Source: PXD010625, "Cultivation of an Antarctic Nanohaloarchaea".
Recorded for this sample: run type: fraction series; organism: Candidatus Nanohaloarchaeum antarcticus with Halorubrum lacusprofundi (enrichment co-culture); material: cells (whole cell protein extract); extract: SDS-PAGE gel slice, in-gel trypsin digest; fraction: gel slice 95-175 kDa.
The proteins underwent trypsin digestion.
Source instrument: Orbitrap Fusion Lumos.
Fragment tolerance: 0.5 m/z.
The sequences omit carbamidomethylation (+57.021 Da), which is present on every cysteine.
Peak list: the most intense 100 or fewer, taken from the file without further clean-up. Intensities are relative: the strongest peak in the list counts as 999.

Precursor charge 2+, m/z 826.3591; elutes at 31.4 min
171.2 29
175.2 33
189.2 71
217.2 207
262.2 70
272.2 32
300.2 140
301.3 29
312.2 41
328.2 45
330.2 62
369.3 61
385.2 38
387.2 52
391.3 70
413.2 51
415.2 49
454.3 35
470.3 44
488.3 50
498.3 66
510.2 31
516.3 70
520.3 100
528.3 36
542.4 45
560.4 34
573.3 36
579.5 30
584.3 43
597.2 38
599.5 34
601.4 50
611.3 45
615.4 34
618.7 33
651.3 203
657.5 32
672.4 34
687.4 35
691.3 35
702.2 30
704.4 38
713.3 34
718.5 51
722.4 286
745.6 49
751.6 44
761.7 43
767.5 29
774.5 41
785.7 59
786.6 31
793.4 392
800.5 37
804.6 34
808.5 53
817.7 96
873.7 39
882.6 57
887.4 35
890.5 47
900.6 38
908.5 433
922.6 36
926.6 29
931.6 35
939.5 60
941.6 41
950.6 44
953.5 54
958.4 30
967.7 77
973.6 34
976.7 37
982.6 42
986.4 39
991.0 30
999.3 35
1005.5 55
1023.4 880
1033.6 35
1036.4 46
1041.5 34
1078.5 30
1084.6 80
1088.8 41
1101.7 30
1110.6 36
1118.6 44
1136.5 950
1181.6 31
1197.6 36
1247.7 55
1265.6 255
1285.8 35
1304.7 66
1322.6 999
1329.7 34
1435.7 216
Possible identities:
- SELGELDDAAMEESR, 0.99
PTMs: none
Formula: C65H106N18O30S
Precursor error: -0.4 ppm
Matched intensity: 67%
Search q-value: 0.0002
Neutral mass: 1650.704 Da
Order not shown by the fragments: S1-E2
Peak assignments: 1322.6 y12; 1136.5 y10; 1023.4 y9; 908.5 y8; 793.4 y7; 722.4 y6; 1265.6 y11; 1435.7 y13; 217.2 b2; 651.3 y5; 520.3 y4; 817.7 parent-H2O^2; 189.2 a2; 516.3 b5; 262.2 y2; 391.3 y3; 498.3 b5-H2O; 1304.7 y12-H2O; 330.2 b3; 369.3 b4-H2O; 1005.5 y9-H2O; 387.2 b4; 601.4 a6; 488.3 a5; 890.5 y8-H2O; 611.3 b6-H2O; 312.2 b3-H2O; 704.4 y6-H2O; 175.2 y1